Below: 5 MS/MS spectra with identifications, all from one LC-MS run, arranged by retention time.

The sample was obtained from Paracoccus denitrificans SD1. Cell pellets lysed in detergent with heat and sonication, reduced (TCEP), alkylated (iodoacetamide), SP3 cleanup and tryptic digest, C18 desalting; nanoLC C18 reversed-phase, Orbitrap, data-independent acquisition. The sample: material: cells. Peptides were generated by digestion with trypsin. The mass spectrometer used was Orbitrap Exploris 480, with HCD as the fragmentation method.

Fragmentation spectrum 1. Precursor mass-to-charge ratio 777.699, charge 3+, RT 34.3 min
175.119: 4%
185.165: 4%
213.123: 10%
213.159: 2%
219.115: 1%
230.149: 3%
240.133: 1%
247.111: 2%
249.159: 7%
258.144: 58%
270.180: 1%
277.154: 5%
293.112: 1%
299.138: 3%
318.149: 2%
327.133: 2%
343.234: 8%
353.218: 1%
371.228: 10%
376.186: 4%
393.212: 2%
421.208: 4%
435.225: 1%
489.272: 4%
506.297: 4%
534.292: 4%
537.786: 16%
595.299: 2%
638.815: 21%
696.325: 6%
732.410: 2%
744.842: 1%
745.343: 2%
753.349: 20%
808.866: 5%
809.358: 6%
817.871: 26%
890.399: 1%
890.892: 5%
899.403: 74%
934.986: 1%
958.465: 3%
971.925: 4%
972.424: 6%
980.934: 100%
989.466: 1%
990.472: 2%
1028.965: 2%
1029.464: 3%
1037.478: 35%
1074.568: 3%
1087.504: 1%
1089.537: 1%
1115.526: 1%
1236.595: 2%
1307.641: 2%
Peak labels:
m/z 175.12: y1
m/z 185.17: int(VI-CO)
m/z 213.16: int(VI)
m/z 230.15: a3
m/z 240.13: b3-H2O
m/z 249.16: int(IY-CO)
m/z 258.14: b3
m/z 270.18: int(GVI)
m/z 277.15: int(IY)
m/z 293.11: int(YE)
m/z 299.14: int(YY-CO)
m/z 327.13: int(YY)
m/z 343.23: a4
m/z 353.22: b4-H2O
m/z 371.23: b4
m/z 506.30: a5
m/z 534.29: b5
m/z 537.79: y9 2+
m/z 595.30: y10 2+
m/z 638.82: y11 2+
m/z 696.33: y12 2+
m/z 732.41: y6
m/z 744.84: y13-NH3 2+
m/z 753.35: y13 2+
m/z 808.87: y14-H2O 2+
m/z 809.36: y14-NH3 2+
m/z 817.87: y14 2+
m/z 890.40: y15-H2O 2+
m/z 890.89: y15-NH3 2+
m/z 899.40: y15 2+
m/z 958.47: y8-NH3
m/z 971.93: y16-H2O 2+
m/z 972.42: y16-NH3 2+
m/z 980.93: y16 2+
m/z 1028.97: y17-NH3 2+
m/z 1029.46: y17-NH3 2+ M+1
m/z 1037.48: y17 2+
m/z 1074.57: y9
m/z 1115.53: y19 2+
Top candidate: TGVIYYENDSDVNESRVQSR
Confidence: very strong, 99%
Formula: C97H151N29O38 | Calculated mass: 2330.0775 Da | Source protein: Outer membrane porin (Pden_2763, A1B5Q3) | Neutral mass: 2330.075 Da | Order not shown by the fragments: G2-V3, V12-E14, S15-S19

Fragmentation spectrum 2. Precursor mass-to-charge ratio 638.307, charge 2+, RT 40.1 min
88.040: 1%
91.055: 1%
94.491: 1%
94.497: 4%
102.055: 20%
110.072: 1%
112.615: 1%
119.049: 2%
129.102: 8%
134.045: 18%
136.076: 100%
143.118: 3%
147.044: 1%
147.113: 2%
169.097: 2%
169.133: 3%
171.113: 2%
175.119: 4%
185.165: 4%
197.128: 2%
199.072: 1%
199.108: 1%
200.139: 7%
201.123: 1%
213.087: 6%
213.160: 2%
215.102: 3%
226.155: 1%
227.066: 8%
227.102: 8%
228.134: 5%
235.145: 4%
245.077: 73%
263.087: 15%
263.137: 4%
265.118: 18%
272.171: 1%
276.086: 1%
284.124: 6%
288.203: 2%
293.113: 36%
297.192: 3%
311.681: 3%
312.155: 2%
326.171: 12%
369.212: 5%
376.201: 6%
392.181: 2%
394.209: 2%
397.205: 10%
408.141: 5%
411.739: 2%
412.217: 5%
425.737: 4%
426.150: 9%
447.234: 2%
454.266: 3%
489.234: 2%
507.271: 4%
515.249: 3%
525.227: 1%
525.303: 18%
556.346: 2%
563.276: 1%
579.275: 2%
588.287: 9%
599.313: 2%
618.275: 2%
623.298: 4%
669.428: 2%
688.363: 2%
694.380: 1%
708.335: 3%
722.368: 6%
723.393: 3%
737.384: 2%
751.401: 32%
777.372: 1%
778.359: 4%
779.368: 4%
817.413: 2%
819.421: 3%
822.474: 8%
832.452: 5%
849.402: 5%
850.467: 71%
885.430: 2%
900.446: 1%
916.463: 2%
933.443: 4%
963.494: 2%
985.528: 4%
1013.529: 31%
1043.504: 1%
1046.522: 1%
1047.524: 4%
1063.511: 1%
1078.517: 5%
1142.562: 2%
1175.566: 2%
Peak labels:
m/z 88.04: D immonium
m/z 102.06: E immonium
m/z 134.05: y1
m/z 136.08: Y immonium
m/z 169.10: int(PA)
m/z 199.11: int(PE-CO)
m/z 226.16: b2
m/z 227.10: int(PE)
m/z 235.15: int(VY-CO)
m/z 245.08: y2-H2O
m/z 263.09: y2
m/z 263.14: int(VY)
m/z 265.12: int(YE-CO)
m/z 284.12: int(PAD)
m/z 293.11: int(YE)
m/z 297.19: b3
m/z 311.68: b6 2+
m/z 326.17: int(DLP)
m/z 376.20: b7 2+
m/z 392.18: int(EVY)
m/z 394.21: b4-H2O
m/z 397.21: int(PADL)
m/z 408.14: y3-H2O
m/z 412.22: b4
m/z 425.74: b8 2+
m/z 426.15: y3
m/z 489.23: int(PEVY)
m/z 507.27: b9 2+
m/z 525.30: b5
m/z 563.28: b10-NH3 2+
m/z 618.28: int(PEVYE)
m/z 751.40: b7
m/z 822.47: a8
m/z 832.45: b8-H2O
m/z 850.47: b8
m/z 985.53: a9
m/z 1013.53: b9
m/z 1142.56: b10
Top candidate: KPADLPEVYED
Confidence: very strong, 99%
Formula: C57H86N12O21 | Calculated mass: 1274.6030 Da | Source protein: Pyridoxal-5'-phosphate-dependent enzyme, beta subunit (Pden_3861, A1B8T3) | Neutral mass: 1274.599 Da | Order not shown by the fragments: K1-P2

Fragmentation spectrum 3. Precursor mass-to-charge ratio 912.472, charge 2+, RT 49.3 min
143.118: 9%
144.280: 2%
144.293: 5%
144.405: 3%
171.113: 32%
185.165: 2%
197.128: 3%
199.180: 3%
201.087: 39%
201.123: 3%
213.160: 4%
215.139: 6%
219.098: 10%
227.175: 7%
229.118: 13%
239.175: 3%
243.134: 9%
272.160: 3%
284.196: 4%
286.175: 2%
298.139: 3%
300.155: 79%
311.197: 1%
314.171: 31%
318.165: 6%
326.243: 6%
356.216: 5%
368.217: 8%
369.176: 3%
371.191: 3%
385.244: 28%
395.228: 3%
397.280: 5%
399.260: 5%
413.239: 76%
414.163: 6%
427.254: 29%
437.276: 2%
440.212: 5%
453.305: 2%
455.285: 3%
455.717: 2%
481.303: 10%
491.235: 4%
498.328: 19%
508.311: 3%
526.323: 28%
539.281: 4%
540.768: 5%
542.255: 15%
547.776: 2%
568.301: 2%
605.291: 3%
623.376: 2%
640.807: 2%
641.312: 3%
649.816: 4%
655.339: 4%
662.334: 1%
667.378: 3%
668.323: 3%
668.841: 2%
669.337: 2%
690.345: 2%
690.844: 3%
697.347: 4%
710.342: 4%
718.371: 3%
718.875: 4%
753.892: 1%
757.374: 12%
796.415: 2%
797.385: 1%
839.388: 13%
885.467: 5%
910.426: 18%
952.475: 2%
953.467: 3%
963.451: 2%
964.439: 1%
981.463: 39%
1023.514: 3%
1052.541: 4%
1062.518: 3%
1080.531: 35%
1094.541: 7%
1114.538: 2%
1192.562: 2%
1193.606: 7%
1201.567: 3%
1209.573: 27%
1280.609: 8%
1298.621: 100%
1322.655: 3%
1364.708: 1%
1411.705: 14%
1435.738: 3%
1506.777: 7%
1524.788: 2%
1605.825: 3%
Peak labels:
m/z 143.12: a2
m/z 171.11: b2
m/z 199.18: int(IL-CO)
m/z 201.09: y2-H2O
m/z 201.12: int(VE-CO)
m/z 215.14: int(EI-CO)
m/z 219.10: y2
m/z 227.18: int(IL)
m/z 229.12: int(VE)
m/z 243.13: int(EI)
m/z 272.16: a3
m/z 298.14: int(PAE)
m/z 300.16: b3
m/z 314.17: int(AEI)
m/z 318.17: y3
m/z 356.22: int(EIL)
m/z 369.18: int(PAEA)
m/z 371.19: y4-H2O
m/z 385.24: a4
m/z 395.23: b4-H2O
m/z 413.24: b4
m/z 414.16: int(PSND)
m/z 427.25: int(AEIL)
m/z 440.21: int(PAEAA)
m/z 498.33: a5
m/z 508.31: b5-H2O
m/z 526.32: b5
m/z 539.28: int(PAEAAV)
m/z 542.26: int(PSNDK)
m/z 623.38: b6
m/z 640.81: y13-H2O 2+
m/z 641.31: y13-H2O 2+ M+1
m/z 649.82: y13 2+
m/z 697.35: y14-H2O 2+
m/z 718.37: b14 2+
m/z 718.88: b14 2+ M+1
m/z 753.89: b15 2+
m/z 757.37: y8
m/z 885.47: y9
m/z 1114.54: y11
m/z 1201.57: y12
m/z 1280.61: y13-H2O
m/z 1298.62: y13
m/z 1364.71: b13
m/z 1411.71: y14
m/z 1435.74: b14
m/z 1506.78: b15
m/z 1524.79: y15
Top candidate: VAEILPSNDKPAEAAVEA
Confidence: very strong, 99%
Formula: C79H130N20O29 | Calculated mass: 1822.9313 Da | Source protein: Small ribosomal subunit protein uS5 (rpsE, A1B044) | Neutral mass: 1822.929 Da | Order not shown by the fragments: V1-A2, N8-D9, P11-E13, E17-A18

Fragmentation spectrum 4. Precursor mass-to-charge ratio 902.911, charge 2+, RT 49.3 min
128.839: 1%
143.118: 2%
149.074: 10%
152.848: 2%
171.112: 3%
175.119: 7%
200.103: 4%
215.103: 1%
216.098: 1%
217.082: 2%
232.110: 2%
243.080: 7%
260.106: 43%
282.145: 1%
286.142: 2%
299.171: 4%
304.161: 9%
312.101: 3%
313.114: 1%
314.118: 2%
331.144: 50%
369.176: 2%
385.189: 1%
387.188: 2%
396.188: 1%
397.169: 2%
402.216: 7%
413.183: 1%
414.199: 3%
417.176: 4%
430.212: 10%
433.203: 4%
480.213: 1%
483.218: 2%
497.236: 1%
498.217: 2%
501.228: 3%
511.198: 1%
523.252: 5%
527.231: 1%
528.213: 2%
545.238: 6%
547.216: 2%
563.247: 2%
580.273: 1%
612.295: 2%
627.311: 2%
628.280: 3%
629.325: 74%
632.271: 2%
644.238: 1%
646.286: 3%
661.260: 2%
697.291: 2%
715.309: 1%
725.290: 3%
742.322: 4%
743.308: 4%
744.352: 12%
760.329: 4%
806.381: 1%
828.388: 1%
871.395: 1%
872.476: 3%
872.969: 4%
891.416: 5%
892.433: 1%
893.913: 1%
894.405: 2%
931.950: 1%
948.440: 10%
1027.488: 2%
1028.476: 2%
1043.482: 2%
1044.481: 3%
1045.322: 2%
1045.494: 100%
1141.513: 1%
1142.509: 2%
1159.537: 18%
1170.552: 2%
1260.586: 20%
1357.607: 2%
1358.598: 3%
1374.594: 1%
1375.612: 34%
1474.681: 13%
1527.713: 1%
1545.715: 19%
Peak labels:
m/z 143.12: int(AV-CO)
m/z 171.11: int(AV)
m/z 175.12: y1
m/z 200.10: int(QA)
m/z 215.10: int(VD)
m/z 216.10: int(TN)
m/z 217.08: int(DT)
m/z 232.11: a2
m/z 243.08: b2-NH3
m/z 260.11: b2
m/z 286.14: int(AVD)
m/z 299.17: int(QAV)
m/z 304.16: y2
m/z 314.12: b3-NH3
m/z 331.14: b3
m/z 387.19: int(AVDT)
m/z 402.22: a4
m/z 413.18: b4-NH3
m/z 414.20: int(QAVD)
m/z 417.18: int(PGFD)
m/z 430.21: b4
m/z 433.20: y3
m/z 523.25: y9 2+
m/z 527.23: b5-H2O
m/z 528.21: b5-NH3
m/z 545.24: b5
m/z 580.27: y10 2+
m/z 612.30: y5-NH3
m/z 628.28: b6-H2O
m/z 629.33: y5
m/z 646.29: b6
m/z 742.32: b7-H2O
m/z 743.31: b7-NH3
m/z 744.35: y6
m/z 760.33: b7
m/z 828.39: y15-H2O 2+
m/z 891.42: y7
m/z 893.91: precursor-H2O 2+
m/z 894.41: precursor-NH3 2+
m/z 948.44: y8
m/z 1027.49: y9-H2O
m/z 1028.48: y9-NH3
m/z 1045.49: y9
m/z 1142.51: y10-NH3
m/z 1159.54: y10
m/z 1260.59: y11
m/z 1357.61: y12-H2O
m/z 1375.61: y12
m/z 1474.68: y13
m/z 1527.71: y14-H2O
m/z 1545.72: y14
Top candidate: MQAVDTNPGFDPVEER
Confidence: very strong, 99%
Formula: C76H117N21O28S | Calculated mass: 1803.8098 Da | Source protein: Uracil-xanthine permease (Pden_3917, A1B8Y9) | Neutral mass: 1803.807 Da | Order not shown by the fragments: M1-Q2, P12-V13

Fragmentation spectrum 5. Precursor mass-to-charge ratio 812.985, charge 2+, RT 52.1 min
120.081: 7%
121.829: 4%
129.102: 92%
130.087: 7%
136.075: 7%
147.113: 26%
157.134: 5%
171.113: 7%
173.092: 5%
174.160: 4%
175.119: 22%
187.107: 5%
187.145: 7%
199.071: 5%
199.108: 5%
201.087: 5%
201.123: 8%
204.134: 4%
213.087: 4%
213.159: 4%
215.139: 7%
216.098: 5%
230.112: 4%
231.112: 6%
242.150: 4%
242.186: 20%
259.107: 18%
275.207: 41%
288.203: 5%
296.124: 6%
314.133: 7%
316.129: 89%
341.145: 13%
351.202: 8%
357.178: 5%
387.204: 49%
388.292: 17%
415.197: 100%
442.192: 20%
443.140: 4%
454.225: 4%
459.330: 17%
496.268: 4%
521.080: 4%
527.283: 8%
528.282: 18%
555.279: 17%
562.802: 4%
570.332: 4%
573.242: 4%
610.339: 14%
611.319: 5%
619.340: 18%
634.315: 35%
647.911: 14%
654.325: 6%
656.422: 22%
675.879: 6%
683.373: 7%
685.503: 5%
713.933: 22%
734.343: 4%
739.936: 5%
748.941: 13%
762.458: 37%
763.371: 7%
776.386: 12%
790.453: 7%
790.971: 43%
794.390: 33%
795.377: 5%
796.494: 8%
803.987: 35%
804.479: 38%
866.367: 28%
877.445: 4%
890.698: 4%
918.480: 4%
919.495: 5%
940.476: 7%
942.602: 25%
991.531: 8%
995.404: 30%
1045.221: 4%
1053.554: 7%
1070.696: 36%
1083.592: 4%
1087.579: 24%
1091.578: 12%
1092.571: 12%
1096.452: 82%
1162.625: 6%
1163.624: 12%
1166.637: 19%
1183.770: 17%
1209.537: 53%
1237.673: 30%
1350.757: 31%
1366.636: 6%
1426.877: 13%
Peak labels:
m/z 129.10: y1-H2O
m/z 130.09: y1-NH3
m/z 147.11: y1
m/z 171.11: a2
m/z 199.11: b2
m/z 275.21: y2
m/z 296.12: b3-H2O
m/z 314.13: b3
m/z 341.15: int(PDQ)
m/z 357.18: int(DQL)
m/z 388.29: y3
m/z 442.19: b4
m/z 459.33: y4
m/z 527.28: b9 2+
m/z 555.28: b5
m/z 610.34: b11-H2O 2+
m/z 619.34: b11 2+
m/z 647.91: y11-NH3 2+
m/z 656.42: y11 2+
m/z 675.88: b12 2+
m/z 683.37: b6
m/z 685.50: y6
m/z 713.93: y12 2+
m/z 739.94: b13 2+
m/z 762.46: y13 2+
m/z 794.39: b7-H2O
m/z 795.38: b7-NH3
m/z 803.99: precursor-H2O 2+
m/z 804.48: precursor-NH3 2+
m/z 940.48: b8
m/z 942.60: y8
m/z 1053.55: b9
m/z 1070.70: y9
m/z 1166.64: b10
m/z 1183.77: y10
m/z 1237.67: b11
m/z 1350.76: b12
m/z 1426.88: y12
Top candidate: TPDQLKEQLLALKK
Confidence: very strong, 99%
Formula: C73H129N19O22 | Calculated mass: 1623.9560 Da | Source protein: Large ribosomal subunit protein uL29 (rpmC, A1B035) | Neutral mass: 1623.955 Da | Order not shown by the fragments: E7-Q8